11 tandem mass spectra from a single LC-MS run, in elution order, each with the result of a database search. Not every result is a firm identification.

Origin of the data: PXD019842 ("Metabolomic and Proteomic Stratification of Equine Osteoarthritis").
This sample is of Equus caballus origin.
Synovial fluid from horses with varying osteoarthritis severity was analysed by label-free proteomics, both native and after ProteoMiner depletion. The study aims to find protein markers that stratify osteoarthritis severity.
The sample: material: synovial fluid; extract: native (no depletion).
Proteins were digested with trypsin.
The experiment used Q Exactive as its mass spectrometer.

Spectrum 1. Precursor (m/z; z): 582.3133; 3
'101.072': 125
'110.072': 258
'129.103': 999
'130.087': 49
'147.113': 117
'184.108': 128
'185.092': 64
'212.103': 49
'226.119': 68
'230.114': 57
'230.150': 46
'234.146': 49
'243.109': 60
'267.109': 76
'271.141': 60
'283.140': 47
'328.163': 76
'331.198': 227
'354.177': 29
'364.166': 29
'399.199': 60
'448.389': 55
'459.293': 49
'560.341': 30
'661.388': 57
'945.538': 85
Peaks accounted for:
147.113  y1 +K
234.146  y2 +S
331.198  y3 +P
459.293  y4 +K
230.150  y4(2+)
560.341  y5 +T
661.388  y6 +T
945.538  y9 +GVQ
271.141  b2 +(cam)-VN
328.163  b3 +G
399.199  b4 +A
130.087  y1-NH3
129.103  a1
185.092  PS internal
212.103  TQ-H2O internal
230.114  TQ internal
243.109  NGA internal
101.072  Q immonium
Putative peptide: (cam)-VNGAATTQGVQTTKPSK
Certainty: 75%

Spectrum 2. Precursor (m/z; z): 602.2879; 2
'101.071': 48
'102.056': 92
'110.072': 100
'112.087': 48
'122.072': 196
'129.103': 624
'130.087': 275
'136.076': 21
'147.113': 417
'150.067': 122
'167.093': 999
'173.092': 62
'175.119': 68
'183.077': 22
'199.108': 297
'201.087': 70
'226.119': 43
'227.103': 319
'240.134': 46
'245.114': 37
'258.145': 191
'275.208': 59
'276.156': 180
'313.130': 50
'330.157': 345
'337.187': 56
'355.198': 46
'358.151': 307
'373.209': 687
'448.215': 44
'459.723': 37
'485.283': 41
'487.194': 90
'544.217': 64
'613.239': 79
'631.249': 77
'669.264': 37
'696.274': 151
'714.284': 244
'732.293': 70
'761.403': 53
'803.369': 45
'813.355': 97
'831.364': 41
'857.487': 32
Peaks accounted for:
147.113  y1 +K
276.156  y2 +E
373.209  y3 +P
358.151  b2 +(cam)-HY
487.194  b3 +E
544.217  b4 +G
631.249  b5 +S
732.293  b6 +T
831.364  b7 +V
129.103  y1-H2O
130.087  y1-NH3
258.145  y2-H2O
355.198  y3-H2O
613.239  b5-H2O
714.284  b6-H2O
813.355  b7-H2O
167.093  a1
330.157  a2
803.369  a7
199.108  PE-CO internal
227.103  PE internal
102.056  E immonium
110.072  H immonium
136.076  Y immonium
Putative peptide: (cam)-HYEGSTVPEK
Certainty: 60%
Other candidates: H(cam)YEGSTVPEK - 10%
The fragments leave the site open.

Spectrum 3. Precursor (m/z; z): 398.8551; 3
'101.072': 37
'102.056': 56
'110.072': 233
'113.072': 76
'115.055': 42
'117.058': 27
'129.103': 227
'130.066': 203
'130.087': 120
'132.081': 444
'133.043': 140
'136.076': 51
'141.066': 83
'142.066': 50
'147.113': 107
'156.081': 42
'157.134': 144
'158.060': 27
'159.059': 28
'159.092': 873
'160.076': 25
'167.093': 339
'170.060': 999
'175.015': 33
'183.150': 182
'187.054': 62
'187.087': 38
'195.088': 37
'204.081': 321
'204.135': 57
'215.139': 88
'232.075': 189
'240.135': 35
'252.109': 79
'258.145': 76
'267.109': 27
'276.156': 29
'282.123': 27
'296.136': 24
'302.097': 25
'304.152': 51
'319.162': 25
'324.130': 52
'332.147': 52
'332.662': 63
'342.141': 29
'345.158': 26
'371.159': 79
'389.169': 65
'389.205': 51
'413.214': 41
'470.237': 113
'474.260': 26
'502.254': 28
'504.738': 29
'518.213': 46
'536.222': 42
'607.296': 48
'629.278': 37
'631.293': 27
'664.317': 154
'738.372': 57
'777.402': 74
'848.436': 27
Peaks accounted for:
147.113  y1 +K
276.156  y2 +E
470.237  y3 +H(cam)
607.296  y4 +H
304.152  y4(2+)
664.317  y5 +G
332.662  y5(2+)
777.402  y6 +I
389.205  y6(2+)
848.436  y7 +A
504.738  y8(2+) +C(cam)
129.103  y1-H2O
130.087  y1-NH3
258.145  y2-H2O
345.158  C(cam)AI internal
389.169  GHH(cam) internal
502.254  IGHH(cam) internal
518.213  GHH(cam)E internal
102.056  E immonium
110.072  H immonium
133.043  C(cam) immonium
159.092  W immonium
Putative peptide: WC(cam)AIGHH(cam)EK
Certainty: 40%
Other candidates: WC(cam)AIGH(cam)HEK - 35%
The fragments leave the site open.

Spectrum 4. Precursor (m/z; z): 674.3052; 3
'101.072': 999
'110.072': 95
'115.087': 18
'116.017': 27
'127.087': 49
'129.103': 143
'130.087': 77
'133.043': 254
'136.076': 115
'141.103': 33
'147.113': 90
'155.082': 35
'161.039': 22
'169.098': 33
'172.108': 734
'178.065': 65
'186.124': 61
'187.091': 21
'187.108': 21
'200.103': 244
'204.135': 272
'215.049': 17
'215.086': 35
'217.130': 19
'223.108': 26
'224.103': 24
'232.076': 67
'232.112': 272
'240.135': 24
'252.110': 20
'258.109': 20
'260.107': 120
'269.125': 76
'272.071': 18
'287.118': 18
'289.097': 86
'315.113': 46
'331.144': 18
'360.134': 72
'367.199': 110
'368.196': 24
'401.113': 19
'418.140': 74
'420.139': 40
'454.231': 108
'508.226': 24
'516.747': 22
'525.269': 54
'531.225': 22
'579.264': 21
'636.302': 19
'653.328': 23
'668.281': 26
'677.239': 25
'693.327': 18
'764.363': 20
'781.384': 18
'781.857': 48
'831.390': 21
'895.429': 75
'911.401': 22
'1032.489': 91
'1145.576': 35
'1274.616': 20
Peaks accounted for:
147.113  y1 +K
204.135  y2 +G
367.199  y3 +Y
454.231  y4 +S
525.269  y5 +A
653.328  y6 +Q
781.384  y7 +Q
895.429  y8 +N
1032.489  y9 +H
516.747  y9(2+)
1145.576  y10 +L
1274.616  y11 +E
781.857  y13(2+) +C(cam)Q
831.390  y14(2+) +V
911.401  y15(2+) +C(cam)
200.103  b2 +(cam)-AA
360.134  b3 +C(cam)
129.103  y1-H2O
130.087  y1-NH3
186.124  y2-H2O
187.108  y2-NH3
636.302  y6-NH3
764.363  y7-NH3
693.327  y12-NH3(2+)
101.072  a1
172.108  a2
232.076  AC(cam) internal
232.112  C(cam)V-CO internal
252.110  HN internal
258.109  QE internal
260.107  C(cam)V internal
289.097  C(cam)Q internal
331.144  AC(cam)V internal
418.140  C(cam)QE internal
420.139  C(cam)VC(cam) internal
508.226  HNQQ internal
531.225  C(cam)QEL internal
110.072  H immonium
133.043  C(cam) immonium
136.076  Y immonium
Putative peptide: (cam)-AAC(cam)VC(cam)QELHNQQASYGK
Certainty: 70%

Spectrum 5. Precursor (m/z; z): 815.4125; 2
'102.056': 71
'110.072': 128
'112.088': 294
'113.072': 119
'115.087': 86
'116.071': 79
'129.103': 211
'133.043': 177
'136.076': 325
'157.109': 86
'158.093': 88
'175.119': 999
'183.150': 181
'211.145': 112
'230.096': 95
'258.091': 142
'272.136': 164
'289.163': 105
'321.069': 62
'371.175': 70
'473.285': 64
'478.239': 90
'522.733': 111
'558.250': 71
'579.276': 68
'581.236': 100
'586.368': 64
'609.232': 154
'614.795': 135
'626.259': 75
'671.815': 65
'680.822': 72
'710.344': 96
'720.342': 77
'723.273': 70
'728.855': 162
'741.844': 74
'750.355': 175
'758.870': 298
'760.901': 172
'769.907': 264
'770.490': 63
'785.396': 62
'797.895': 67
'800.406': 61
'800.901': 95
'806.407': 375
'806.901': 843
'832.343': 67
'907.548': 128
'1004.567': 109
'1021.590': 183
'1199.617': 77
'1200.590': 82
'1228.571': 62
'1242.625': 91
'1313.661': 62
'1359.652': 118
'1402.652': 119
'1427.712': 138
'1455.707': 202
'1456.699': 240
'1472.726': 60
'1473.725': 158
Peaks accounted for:
175.119  y1 +R
289.163  y2 +N
473.285  y4 +AL
586.368  y5 +L
770.490  y7 +LA
907.548  y8 +H
1021.590  y9 +N
710.344  y12(2+) +C(cam)SE(na)
758.870  y13(2+) +P
211.145  b2 +LP
371.175  b3 +C(cam)
609.232  b5 +SE(na)
723.273  b6 +N
522.733  b9(2+) +HLA
579.276  b10(2+) +L
1228.571  b11 +A
614.795  b11(2+)
1455.707  b13 +LN
157.109  y1-H2O
158.093  y1-NH3
272.136  y2-NH3
1004.567  y9-NH3
1242.625  y11-NH3
1402.652  y12-NH3
750.355  y13-NH3(2+)
183.150  a2
581.236  a5
1200.590  a11
1427.712  a13
806.407  parent-H2O(2+)
806.901  parent-NH3(2+)
230.096  PC(cam)-CO internal
258.091  PC(cam) internal
110.072  H immonium
112.088  R-NH3 immonium
133.043  C(cam) immonium
1456.699  b13 13C
Putative peptide: LPC(cam)SENHLALALNR plus a sodium ion in place of a proton (+21.982 Da), site not determined
Certainty: 90%

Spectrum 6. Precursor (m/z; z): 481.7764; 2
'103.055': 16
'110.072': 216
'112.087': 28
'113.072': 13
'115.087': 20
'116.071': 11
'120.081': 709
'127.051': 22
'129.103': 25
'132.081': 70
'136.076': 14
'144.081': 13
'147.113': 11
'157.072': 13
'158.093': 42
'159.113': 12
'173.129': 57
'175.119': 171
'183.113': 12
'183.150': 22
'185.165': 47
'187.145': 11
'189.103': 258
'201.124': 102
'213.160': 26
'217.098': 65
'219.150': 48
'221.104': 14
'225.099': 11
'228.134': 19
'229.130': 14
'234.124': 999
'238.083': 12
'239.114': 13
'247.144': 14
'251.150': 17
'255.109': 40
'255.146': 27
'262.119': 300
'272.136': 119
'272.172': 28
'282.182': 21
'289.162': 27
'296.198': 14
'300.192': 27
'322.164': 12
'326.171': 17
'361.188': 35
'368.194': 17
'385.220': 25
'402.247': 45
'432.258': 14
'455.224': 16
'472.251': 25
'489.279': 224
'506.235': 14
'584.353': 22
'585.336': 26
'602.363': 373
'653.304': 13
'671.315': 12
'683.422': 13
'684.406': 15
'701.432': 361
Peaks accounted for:
175.119  y1 +R
289.162  y2 +N
402.247  y3 +L
489.279  y4 +S
602.363  y5 +L
701.432  y6 +V
262.119  b2 +(cam)-GF
361.188  b3 +V
158.093  y1-NH3
272.136  y2-NH3
385.220  y3-NH3
472.251  y4-NH3
584.353  y5-H2O
585.336  y5-NH3
683.422  y6-H2O
684.406  y6-NH3
234.124  a2
173.129  LS-CO internal
183.113  LS-H2O internal
185.165  VL-CO internal
201.124  LS internal
213.160  VL internal
219.150  FV-CO internal
228.134  LN internal
247.144  FV internal
282.182  VLS-H2O internal
300.192  VLS internal
112.087  R-NH3 immonium
120.081  F immonium
Putative peptide: (cam)-GFVLSLNR
Certainty: 70%

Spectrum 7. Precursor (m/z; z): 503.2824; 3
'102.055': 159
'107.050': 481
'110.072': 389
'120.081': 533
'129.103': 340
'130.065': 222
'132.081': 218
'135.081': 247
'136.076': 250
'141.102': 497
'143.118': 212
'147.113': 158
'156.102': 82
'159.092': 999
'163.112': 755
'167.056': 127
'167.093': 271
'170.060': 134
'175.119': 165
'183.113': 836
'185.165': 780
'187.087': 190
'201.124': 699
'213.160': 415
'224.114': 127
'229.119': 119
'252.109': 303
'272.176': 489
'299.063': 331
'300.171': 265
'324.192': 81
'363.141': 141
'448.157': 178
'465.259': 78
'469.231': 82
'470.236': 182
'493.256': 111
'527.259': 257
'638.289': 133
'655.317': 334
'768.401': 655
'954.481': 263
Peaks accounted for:
147.113  y1 +K
470.236  y3 +H(cam)E
527.259  y4 +G
655.317  y5 +Q
768.401  y6 +L
954.481  y7 +W
229.119  b2 +EV
129.103  y1-H2O
638.289  y5-NH3
469.231  y7-NH3(2+)
324.192  b3-H2O
102.055  a1
201.124  a2
493.256  LQGH(cam) internal
110.072  H immonium
159.092  W immonium
Putative peptide: EVLVLWLQGH(cam)EK
Certainty: 60%
Other candidates: EVLVLWLQGHE(cam)K - 15%
The fragments leave the site open.

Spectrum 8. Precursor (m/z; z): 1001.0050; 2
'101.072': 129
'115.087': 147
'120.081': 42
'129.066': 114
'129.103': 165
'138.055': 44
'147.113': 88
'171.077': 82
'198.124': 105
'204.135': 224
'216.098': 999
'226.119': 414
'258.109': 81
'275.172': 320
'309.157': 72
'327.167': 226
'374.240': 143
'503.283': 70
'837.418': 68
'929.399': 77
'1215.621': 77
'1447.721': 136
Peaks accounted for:
147.113  y1 +K
204.135  y2 +G
275.172  y3 +A
374.240  y4 +V
503.283  y5 +E
1215.621  y11
1447.721  y13 +TM
216.098  b2 +TN
129.103  y1-H2O
129.066  AG internal
198.124  PQ-CO internal
226.119  PQ internal
258.109  QE internal
309.157  PQT-H2O internal
327.167  PQT internal
101.072  Q immonium
Putative peptide: TNIPQTMQDLDLQEVAGK
Certainty: 90%

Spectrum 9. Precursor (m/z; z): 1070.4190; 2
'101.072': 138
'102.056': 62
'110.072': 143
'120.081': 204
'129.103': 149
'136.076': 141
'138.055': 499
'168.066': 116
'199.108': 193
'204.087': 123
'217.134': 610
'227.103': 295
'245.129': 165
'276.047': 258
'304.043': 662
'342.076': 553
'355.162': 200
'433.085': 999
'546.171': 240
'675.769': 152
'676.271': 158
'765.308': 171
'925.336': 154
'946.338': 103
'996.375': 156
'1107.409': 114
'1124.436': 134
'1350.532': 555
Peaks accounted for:
765.308  y6
925.336  y7 +C(cam)
996.375  y8 +A
1124.436  y9 +Q
1350.532  y11 +PE
675.769  y11(2+)
304.043  b2 +C(pyrocam)C(cam)
433.085  b3 +E
546.171  b4 +L
129.103  y1-H2O
1107.409  y9-NH3
276.047  a2
199.108  PE-CO internal
217.134  PF-CO internal
227.103  PE internal
245.129  PF internal
355.162  PEQ internal
101.072  Q immonium
102.056  E immonium
120.081  F immonium
676.271  y11(2+) 13C
Putative peptide: C(pyrocam)C(cam)ELPFPEQAC(cam)C(cam)AEEEK
Certainty: 90%

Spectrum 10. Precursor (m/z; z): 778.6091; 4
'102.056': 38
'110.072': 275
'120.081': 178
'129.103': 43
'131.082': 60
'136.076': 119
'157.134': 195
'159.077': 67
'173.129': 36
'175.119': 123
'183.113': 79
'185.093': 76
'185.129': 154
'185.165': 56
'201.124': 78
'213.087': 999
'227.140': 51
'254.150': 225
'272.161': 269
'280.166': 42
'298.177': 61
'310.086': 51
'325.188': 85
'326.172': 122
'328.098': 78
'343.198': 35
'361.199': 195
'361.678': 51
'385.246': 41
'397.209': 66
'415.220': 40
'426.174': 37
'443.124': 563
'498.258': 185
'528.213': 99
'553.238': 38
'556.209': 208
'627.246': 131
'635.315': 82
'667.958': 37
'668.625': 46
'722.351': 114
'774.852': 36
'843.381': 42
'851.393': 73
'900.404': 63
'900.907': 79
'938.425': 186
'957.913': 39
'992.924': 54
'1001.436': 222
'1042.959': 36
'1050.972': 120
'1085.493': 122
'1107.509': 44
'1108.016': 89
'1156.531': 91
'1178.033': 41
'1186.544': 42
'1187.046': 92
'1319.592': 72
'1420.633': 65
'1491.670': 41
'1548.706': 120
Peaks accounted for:
175.119  y1 +R
361.199  y2 +W
498.258  y3 +H
635.315  y4 +H
722.351  y5 +S
361.678  y5(2+)
851.393  y6 +E
938.425  y7 +S
1085.493  y8 +F
1156.531  y9 +A
1319.592  y10 +Y
1420.633  y11 +T
1491.670  y12 +A
1548.706  y13 +G
774.852  y13(2+)
843.381  y14(2+) +H
900.404  y15(2+) +N
957.913  y16(2+) +D
1001.436  y17(2+) +S
667.958  y17(3+)
1050.972  y18(2+) +V
1107.509  y19(2+) +L
1186.544  y21(2+) +SA
328.098  b3 +C(pyrocam)SP
443.124  b4 +D
556.209  b5 +L
627.246  b6 +A
992.924  y17-NH3(2+)
1178.033  y21-NH3(2+)
310.086  b3-H2O
528.213  a5
131.082  SA-CO internal
157.134  LA-CO internal
159.077  SA internal
173.129  LS-CO internal
183.113  LS-H2O internal
185.093  SP internal
185.129  LA internal
201.124  LS internal
213.087  PD internal
254.150  ALS-H2O internal
272.161  ALS internal
326.172  PDL internal
343.198  ALSA internal
385.246  LALS internal
397.209  PDLA internal
415.220  LVSD internal
102.056  E immonium
110.072  H immonium
120.081  F immonium
136.076  Y immonium
900.907  y15(2+) 13C
1108.016  y19(2+) 13C
1187.046  y21(2+) 13C
Putative peptide: C(pyrocam)SPDLALSALVSDNHGATYAFSESHHWR
Certainty: 70%

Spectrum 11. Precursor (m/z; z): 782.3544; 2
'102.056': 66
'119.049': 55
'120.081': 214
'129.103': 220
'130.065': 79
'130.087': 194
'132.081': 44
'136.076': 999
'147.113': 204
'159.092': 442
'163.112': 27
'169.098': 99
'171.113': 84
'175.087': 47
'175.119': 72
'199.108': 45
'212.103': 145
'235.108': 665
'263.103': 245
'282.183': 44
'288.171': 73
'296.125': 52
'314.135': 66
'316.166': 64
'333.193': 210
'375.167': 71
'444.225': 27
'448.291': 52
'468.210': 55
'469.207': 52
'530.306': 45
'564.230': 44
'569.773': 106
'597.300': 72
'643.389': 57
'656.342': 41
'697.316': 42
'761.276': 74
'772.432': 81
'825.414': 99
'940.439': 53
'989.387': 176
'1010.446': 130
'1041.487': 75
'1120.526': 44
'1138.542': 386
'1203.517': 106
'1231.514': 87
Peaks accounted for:
147.113  y1 +K
333.193  y2 +W
597.300  y4 +IE(na)
825.414  y6 +ID
940.439  y7 +D
1041.487  y8 +T
1138.542  y9 +P
569.773  y9(2+)
263.103  b2 +DF
1231.514  b10
129.103  y1-H2O
130.087  y1-NH3
316.166  y2-NH3
1120.526  y9-H2O
235.108  a2
1203.517  a10
171.113  PT-CO internal
199.108  PT internal
296.125  PTD-H2O internal
314.135  PTD internal
120.081  F immonium
136.076  Y immonium
159.092  W immonium
Putative peptide: DFYPTDIDIEWK plus a sodium ion in place of a proton (+21.982 Da), site not determined
Certainty: 90%